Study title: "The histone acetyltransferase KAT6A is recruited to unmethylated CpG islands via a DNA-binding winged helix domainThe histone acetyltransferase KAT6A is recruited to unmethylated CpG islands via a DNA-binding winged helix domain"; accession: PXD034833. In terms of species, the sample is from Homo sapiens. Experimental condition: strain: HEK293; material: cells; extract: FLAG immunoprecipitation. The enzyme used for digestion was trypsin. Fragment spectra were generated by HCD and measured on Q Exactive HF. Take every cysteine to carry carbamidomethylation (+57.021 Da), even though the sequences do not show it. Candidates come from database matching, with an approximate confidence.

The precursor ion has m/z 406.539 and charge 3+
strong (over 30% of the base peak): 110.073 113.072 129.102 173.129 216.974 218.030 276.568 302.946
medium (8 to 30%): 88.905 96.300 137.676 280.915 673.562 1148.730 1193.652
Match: KKNWGGQEDR
Assignment confidence: 60%
Lower-ranked matches: none of these (40%)
Peak labels: 129.102 is b2^2